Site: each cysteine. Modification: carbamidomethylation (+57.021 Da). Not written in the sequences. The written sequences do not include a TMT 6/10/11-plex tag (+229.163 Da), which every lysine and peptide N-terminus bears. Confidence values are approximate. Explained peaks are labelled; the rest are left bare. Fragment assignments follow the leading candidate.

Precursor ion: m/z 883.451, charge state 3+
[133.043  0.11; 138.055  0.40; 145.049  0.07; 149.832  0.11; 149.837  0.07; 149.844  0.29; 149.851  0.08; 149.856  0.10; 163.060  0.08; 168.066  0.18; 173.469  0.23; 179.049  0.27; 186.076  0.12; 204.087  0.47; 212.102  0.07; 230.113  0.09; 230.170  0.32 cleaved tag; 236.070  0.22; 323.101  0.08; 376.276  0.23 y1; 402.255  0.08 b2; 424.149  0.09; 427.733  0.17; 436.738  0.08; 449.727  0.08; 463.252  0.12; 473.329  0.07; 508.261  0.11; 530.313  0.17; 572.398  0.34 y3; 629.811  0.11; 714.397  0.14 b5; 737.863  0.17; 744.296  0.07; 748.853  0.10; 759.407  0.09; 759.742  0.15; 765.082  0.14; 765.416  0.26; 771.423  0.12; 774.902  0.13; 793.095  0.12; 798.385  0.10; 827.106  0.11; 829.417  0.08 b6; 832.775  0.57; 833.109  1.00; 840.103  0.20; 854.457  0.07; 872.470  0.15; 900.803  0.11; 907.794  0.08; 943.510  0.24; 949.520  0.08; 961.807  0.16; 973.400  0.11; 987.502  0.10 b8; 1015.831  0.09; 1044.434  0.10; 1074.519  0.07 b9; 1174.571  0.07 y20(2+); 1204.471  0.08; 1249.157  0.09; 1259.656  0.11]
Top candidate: ATPTNDSASTTAETQNEQPVK 80% / other 20%

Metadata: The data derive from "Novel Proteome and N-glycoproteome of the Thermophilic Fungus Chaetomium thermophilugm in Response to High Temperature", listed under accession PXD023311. The sample analysed here came from Thermochaetoides thermophila. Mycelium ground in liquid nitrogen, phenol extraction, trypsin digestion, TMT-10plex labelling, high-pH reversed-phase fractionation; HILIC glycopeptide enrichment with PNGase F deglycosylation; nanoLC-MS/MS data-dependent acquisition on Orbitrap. The sample was digested using trypsin. Peptides were fragmented with HCD and the spectra were recorded on Q Exactive Plus.